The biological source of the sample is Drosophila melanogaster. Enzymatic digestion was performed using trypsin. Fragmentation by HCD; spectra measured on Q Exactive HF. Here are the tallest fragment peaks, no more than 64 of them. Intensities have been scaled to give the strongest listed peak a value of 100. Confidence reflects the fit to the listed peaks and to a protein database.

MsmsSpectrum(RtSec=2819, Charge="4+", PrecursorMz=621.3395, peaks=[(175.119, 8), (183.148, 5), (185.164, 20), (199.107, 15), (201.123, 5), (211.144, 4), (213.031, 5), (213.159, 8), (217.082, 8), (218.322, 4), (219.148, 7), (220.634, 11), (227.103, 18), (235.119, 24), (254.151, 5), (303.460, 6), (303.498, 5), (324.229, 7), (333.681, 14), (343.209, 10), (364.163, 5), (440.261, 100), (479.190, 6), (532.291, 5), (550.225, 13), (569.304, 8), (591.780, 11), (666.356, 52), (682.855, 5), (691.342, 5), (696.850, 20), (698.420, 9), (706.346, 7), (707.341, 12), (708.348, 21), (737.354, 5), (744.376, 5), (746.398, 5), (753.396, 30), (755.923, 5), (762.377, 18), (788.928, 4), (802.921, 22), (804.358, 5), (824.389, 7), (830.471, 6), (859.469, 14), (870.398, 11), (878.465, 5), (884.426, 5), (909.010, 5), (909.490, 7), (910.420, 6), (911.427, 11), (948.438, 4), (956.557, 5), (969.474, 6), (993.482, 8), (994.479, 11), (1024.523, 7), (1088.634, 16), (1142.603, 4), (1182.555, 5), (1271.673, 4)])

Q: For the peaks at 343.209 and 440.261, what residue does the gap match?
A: The gap is 97.052, which matches proline (P), residue mass 97.053.

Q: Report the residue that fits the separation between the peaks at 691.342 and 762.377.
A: The interval measures 71.035 and matches alanine (A), residue mass 71.037.

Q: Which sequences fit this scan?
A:
  VIPHEDAPLTSPHPILVPEPPAR [0.99]

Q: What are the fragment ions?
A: 175.119 (y1); 183.148 (int IP-CO); 185.164 (a2); 199.107 (int PE-CO); 211.144 (int IP); 213.159 (b2); 220.634 (y4++); 227.103 (int PE); 235.119 (int PH); 324.229 (int PIL); 333.681 (y6++); 343.209 (y3); 364.163 (int PHE); 440.261 (y4); 479.190 (int PHED); 550.225 (int PHEDA); 569.304 (y5); 666.356 (y6); 691.342 (b6); 744.376 (b7-H2O); 746.398 (b21+++); 755.923 (y14++); 762.377 (b7); 802.921 (b15++); 859.469 (b16++); 909.010 (b17++); 1088.634 (y10)